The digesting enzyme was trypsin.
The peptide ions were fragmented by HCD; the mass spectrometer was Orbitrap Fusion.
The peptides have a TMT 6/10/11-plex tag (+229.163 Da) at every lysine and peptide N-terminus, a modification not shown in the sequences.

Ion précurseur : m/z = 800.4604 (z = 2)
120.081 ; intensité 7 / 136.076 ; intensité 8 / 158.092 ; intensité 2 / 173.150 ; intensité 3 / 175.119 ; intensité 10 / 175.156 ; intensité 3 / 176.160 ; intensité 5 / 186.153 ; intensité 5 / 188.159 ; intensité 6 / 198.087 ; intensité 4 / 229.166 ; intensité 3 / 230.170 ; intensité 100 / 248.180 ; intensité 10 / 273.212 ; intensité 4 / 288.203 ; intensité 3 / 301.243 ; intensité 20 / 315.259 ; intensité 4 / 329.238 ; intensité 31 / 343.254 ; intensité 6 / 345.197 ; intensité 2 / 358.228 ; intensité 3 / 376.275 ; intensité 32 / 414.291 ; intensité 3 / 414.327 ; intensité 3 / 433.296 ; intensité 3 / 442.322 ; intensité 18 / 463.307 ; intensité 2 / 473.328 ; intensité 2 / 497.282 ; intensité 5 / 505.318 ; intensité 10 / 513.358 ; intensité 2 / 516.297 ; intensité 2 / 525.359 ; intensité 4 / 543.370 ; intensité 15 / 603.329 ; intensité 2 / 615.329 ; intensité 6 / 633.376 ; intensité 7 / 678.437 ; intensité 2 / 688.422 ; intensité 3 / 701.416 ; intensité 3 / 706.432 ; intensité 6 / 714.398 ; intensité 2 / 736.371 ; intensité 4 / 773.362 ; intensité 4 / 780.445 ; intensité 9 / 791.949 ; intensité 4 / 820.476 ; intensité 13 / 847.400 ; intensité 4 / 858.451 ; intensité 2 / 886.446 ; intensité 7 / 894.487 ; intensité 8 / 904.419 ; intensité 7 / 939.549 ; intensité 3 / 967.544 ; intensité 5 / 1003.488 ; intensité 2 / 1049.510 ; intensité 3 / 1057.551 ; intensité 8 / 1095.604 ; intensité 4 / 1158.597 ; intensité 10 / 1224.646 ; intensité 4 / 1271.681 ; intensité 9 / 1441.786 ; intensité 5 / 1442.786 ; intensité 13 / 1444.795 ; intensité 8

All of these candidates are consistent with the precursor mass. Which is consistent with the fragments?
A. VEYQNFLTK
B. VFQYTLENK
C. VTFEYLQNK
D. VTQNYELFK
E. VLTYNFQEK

Option E: VLTYNFQEK. Matched ions (b and y): 4 for A, 4 for B, 4 for C, 4 for D and 16 for E.

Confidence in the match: 99%
Matched peaks:
120.081	imm F
136.076	imm Y
230.170	cleaved tag
301.243	a1
329.238	b1
376.275	y1
414.327	a2
442.322	b2
505.318	y2
525.359	b3-H2O
543.370	b3
633.376	y3
678.437	a4
688.422	b4-H2O
706.432	b4
780.445	y4
791.949	precursor-NH3++
820.476	b5
894.487	y5
939.549	a6
967.544	b6
1057.551	y6
1095.604	b7
1158.597	y7
1224.646	b8
1271.681	y8